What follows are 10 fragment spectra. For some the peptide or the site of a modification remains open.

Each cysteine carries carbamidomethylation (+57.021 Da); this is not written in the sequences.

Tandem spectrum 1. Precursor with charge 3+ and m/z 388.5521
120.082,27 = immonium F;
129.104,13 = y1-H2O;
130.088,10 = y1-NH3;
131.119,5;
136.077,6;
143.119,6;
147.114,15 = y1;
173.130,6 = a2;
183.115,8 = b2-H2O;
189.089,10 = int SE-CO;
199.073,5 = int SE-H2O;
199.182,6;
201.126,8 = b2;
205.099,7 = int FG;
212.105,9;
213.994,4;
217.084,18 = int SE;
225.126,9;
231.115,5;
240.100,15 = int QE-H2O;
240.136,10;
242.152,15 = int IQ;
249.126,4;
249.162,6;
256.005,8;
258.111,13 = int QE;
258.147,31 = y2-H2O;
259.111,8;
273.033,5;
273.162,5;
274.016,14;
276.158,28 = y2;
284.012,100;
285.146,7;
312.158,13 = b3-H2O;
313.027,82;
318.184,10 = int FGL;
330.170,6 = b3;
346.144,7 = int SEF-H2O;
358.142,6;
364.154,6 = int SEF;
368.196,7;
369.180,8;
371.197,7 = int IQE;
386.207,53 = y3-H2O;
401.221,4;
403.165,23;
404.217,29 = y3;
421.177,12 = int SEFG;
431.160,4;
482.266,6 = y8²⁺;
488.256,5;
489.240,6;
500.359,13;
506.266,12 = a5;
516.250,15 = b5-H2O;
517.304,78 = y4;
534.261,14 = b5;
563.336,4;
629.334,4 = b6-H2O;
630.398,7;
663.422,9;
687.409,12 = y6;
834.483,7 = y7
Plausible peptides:
* LSEFGLIQEK, 0.99
Monoisotopic mass: 1162.6234 Da | Error: +9.5 ppm | Bond coverage: 8 of 9 | Observed mass: 1162.634 Da | Residues the ladder does not order: L1-S2

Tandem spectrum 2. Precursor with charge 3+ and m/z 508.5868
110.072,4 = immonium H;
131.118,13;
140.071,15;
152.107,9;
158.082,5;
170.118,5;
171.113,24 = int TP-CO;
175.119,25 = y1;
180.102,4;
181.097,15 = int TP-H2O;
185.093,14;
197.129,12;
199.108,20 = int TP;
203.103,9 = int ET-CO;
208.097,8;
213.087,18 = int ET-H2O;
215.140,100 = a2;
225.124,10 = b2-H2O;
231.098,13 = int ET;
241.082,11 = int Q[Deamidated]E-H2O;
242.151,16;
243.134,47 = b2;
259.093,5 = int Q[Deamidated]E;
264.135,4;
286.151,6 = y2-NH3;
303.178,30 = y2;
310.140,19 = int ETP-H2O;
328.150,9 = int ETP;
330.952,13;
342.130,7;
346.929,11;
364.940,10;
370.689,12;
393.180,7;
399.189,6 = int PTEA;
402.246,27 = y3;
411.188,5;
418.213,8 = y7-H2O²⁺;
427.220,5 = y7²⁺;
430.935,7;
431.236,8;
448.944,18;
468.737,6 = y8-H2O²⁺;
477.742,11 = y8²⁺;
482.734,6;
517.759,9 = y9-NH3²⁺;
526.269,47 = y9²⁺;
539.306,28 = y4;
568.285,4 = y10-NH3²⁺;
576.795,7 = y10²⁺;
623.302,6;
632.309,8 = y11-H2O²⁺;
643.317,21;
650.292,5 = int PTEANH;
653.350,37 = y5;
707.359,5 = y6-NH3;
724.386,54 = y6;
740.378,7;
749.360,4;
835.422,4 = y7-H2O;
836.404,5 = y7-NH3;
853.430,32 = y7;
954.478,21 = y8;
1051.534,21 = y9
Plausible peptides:
* LQ[Deamidated]ETPTEANHVQR, 0.98
Monoisotopic mass: 1522.7376 Da | Error: +0.6 ppm | Bond coverage: 11 of 12 | Observed mass: 1522.739 Da | Residues the ladder does not order: L1-Q2

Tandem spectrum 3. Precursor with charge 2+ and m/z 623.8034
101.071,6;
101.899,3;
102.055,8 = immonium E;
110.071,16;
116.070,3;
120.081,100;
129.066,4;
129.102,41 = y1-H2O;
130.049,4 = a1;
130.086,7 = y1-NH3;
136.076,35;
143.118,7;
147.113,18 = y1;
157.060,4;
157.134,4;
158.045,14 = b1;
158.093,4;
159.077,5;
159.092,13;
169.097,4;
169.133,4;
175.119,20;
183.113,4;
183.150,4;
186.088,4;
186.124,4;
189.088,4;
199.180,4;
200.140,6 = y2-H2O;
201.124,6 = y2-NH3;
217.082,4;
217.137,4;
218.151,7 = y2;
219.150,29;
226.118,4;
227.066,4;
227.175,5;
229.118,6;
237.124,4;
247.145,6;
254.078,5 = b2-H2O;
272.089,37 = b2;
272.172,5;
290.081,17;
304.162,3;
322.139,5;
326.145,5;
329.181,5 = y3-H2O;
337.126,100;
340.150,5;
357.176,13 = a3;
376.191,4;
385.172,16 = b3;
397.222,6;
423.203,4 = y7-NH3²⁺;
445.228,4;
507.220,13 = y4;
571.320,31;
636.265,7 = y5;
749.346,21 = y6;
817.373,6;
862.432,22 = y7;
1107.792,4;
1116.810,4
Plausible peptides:
* [Acetyl]-DNILIECEAK, 0.99
Monoisotopic mass: 1245.5911 Da | Error: +0.9 ppm | Bond coverage: 8 of 9 | Observed mass: 1245.592 Da | Residues the ladder does not order: C7-E8

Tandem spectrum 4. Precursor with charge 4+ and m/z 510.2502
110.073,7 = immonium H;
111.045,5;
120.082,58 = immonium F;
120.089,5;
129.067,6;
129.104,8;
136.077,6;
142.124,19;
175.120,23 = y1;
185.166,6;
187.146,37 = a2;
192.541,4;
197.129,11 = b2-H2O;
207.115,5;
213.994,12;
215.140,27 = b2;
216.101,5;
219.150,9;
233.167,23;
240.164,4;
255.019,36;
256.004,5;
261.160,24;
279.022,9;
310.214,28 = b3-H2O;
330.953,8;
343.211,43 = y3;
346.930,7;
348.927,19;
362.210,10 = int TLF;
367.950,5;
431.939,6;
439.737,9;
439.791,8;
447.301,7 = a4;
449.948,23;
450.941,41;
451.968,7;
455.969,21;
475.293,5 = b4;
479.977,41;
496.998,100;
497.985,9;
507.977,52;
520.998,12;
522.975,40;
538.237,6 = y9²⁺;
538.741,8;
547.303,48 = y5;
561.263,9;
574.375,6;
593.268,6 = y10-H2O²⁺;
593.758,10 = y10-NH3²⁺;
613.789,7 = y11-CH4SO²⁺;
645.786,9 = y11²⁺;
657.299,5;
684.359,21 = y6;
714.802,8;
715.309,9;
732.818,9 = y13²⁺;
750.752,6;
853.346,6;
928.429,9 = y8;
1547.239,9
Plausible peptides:
* LTLFVSSSQM[Oxidation]EDHGFPAR, 0.99
Monoisotopic mass: 2036.9626 Da | Error: +4.5 ppm | Bond coverage: 10 of 17 | Observed mass: 2036.972 Da | Residues the ladder does not order: L1-T2, L3-F4, S8-Q9, E11-D12, G14-F15, P16-A17

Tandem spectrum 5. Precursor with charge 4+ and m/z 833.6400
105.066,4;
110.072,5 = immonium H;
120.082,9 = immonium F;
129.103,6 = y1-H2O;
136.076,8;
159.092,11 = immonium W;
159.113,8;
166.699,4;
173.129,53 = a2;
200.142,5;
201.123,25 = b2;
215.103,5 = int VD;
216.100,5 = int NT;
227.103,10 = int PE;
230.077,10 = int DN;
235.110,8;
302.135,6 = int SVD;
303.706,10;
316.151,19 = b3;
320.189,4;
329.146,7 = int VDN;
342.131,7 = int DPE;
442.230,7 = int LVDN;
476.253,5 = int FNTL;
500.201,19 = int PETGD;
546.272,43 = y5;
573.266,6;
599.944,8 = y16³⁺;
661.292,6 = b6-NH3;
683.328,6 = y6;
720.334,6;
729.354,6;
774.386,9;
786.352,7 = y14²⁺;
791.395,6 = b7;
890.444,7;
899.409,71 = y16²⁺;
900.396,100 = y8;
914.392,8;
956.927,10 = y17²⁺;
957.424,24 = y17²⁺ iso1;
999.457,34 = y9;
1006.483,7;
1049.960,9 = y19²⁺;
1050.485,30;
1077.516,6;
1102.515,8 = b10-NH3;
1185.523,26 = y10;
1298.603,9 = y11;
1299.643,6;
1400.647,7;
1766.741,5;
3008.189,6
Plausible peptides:
* SLDFNTLVDNISVDPETGDLWVGCHPNGMK as its M+1 isotope, 0.40
* SLDFNTLVDN[Deamidated]ISVDPETGDLWVGCHPNGMK, 0.35
* SLDFN[Deamidated]TLVDNISVDPETGDLWVGCHPNGMK, 0.15
Observed mass: 3330.531 Da (M+1 peak)

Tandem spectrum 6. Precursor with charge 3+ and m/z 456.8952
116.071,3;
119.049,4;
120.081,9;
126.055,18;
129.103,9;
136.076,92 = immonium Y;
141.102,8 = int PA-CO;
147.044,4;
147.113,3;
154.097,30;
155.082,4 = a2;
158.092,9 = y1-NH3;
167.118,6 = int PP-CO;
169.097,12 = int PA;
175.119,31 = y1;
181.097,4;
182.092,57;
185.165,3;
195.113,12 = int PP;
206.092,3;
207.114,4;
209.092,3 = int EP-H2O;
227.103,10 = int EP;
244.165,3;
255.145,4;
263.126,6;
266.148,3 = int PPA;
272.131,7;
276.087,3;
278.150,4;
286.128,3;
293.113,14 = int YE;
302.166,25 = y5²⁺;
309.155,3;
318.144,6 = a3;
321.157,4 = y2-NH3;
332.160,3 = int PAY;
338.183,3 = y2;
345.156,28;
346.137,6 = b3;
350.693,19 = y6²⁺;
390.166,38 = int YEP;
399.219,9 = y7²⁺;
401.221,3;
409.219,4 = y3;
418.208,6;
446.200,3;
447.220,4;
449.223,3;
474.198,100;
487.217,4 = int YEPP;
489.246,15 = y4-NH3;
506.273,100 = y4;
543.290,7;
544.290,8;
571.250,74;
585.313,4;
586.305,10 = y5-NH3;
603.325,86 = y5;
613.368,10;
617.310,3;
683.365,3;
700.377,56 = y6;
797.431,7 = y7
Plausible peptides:
* [Gln->pyro-Glu]-QAYEPPPPPAYR, 0.90
Monoisotopic mass: 1367.6510 Da | Error: +9.3 ppm | Bond coverage: 8 of 11 | Observed mass: 1367.664 Da | Residues the ladder does not order: Q1-Y3, E4-P5

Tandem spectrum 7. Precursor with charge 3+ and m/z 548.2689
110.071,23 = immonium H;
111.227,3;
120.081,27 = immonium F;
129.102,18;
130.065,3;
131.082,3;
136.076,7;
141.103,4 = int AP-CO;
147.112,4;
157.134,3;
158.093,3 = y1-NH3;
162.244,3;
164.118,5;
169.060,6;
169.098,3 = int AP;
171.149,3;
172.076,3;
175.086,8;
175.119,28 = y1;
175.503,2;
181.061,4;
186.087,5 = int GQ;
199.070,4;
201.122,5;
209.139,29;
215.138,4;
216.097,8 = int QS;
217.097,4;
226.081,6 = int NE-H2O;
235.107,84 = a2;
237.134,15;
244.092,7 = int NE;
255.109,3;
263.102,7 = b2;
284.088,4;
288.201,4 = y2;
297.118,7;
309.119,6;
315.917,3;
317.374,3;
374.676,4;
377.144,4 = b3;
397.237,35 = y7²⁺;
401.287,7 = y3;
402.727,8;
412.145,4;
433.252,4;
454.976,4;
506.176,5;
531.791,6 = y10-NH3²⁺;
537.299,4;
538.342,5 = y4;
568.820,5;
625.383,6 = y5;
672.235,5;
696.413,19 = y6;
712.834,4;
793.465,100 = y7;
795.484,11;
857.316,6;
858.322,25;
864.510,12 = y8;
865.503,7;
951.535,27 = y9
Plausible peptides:
* DFNEGQSAPASHLIR as its M+1 isotope, 0.90
Monoisotopic mass: 1640.7907 Da | Bond coverage: 11 of 14 | Observed mass: 1641.785 Da (M+1 peak) | Residues the ladder does not order: D1-F2, E4-Q6

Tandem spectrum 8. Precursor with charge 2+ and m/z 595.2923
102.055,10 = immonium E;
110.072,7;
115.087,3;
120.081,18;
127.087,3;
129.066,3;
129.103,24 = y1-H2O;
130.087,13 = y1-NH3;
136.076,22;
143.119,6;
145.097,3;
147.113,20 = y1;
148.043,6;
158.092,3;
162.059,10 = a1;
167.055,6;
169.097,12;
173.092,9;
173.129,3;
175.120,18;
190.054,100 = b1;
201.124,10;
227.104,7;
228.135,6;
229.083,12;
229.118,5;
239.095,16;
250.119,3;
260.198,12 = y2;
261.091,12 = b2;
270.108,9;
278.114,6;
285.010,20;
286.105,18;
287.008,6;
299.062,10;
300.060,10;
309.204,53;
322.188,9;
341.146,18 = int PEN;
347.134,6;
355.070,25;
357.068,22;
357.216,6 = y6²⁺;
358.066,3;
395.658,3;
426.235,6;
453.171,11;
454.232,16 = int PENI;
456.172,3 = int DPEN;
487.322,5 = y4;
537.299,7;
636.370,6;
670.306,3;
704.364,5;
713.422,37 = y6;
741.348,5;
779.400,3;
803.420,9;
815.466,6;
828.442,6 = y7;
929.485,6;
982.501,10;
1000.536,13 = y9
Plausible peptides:
* [Acetyl]-M[Oxidation]ATDPENIIK, 0.99
Monoisotopic mass: 1188.5696 Da | Error: +0.3 ppm | Bond coverage: 7 of 9 | Observed mass: 1188.570 Da | Residues the ladder does not order: P5-E6, N7-I8

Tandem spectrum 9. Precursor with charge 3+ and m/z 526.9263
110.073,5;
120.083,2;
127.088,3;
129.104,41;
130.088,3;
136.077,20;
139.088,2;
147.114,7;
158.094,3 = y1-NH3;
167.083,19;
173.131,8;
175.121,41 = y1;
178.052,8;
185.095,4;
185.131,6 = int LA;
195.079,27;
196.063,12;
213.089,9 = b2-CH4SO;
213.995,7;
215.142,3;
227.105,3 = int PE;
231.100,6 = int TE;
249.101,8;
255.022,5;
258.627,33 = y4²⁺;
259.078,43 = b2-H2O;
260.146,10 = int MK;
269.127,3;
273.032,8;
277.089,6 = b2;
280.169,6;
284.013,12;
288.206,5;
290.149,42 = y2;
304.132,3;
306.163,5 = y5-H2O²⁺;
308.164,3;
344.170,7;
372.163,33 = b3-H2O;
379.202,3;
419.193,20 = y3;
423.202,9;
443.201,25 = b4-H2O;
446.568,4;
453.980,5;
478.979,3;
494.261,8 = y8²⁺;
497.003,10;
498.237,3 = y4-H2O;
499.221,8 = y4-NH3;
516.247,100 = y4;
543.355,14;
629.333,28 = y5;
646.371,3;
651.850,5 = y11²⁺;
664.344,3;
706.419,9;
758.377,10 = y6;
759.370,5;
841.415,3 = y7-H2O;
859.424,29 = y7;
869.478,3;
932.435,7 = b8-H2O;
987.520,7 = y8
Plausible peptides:
* EM[Oxidation]LAMKTELPEDR, 0.99
Monoisotopic mass: 1577.7429 Da | Error: +8.9 ppm | Bond coverage: 9 of 12 | Observed mass: 1577.757 Da | Residues the ladder does not order: E1-M2, L3-M5

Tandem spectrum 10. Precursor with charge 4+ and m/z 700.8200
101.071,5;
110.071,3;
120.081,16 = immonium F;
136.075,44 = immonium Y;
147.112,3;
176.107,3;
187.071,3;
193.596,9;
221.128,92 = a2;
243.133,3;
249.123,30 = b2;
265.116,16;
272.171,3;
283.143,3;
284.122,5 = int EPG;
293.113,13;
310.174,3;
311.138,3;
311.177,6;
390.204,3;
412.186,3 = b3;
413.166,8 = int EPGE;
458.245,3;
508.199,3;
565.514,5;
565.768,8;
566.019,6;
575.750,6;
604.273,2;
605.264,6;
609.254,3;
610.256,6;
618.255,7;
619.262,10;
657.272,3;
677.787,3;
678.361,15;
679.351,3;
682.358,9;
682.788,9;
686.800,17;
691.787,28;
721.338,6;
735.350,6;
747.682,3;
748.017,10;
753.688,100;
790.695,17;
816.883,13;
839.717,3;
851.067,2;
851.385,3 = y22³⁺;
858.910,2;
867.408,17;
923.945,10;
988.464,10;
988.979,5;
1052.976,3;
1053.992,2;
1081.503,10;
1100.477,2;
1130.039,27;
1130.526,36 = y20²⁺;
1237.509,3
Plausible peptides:
* TFYEPGEEITYSCKPGYVSRGGM[Oxidation]R, 0.60
* anything else, 0.40
Observed mass: 2799.251 Da

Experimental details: The sample analysed here came from Homo sapiens. Digestion was done with trypsin. Tandem mass spectra were obtained by HCD.